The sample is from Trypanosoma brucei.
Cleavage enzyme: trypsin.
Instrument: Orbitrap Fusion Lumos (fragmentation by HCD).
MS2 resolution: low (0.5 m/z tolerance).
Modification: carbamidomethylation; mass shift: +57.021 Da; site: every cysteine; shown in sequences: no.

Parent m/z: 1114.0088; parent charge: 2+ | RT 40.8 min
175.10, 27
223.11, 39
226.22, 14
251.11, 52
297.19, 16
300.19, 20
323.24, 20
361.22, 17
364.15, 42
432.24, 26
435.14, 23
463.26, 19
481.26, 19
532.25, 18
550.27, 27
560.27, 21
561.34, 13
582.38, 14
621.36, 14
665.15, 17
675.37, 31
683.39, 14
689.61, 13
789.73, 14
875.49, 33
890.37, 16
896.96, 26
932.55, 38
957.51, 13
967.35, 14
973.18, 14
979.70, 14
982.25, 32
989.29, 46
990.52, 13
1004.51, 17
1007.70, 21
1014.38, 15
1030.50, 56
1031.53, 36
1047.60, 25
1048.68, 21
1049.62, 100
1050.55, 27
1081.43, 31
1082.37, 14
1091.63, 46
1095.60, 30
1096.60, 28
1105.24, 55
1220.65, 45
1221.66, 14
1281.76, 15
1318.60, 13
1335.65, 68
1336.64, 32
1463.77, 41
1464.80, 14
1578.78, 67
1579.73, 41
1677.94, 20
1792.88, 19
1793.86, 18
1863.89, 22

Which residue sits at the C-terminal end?
That is arginine (R).

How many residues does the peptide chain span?
20 residues.

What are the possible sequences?
SYLADVDKDESETVNEAGER (prob. 0.99)

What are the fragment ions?
y_1 (175.10), a_2 (223.11), b_2 (251.11), y_3 (361.22), b_3 (364.15), y_4 (432.24), b_4 (435.14), b_5-H2O (532.25), b_5 (550.27), a_6 (621.36), y_6 (675.37), y_8 (875.49), y_16 2+ (896.96), y_17 2+ (932.55), y_18 2+ (989.29), y_9 (1004.51), b_9 (1007.70), y_10 (1091.63), prec-H2O 2+ (1105.24), y_11 (1220.65), y_11 M+1 (1221.66), y_12-NH3 (1318.60), y_12 (1335.65), y_12 M+1 (1336.64), y_13 (1463.77), y_13 M+1 (1464.80), y_14 (1578.78), y_14 M+1 (1579.73), y_15 (1677.94), y_16 (1792.88), y_16 M+1 (1793.86), y_17 (1863.89)

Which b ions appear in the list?
b2, b3, b4, b5 and b9.

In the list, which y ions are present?
y1, y3, y4, y6, y8, y9, y10, y11, y12, y13, y14, y15, y16, y17 and y18.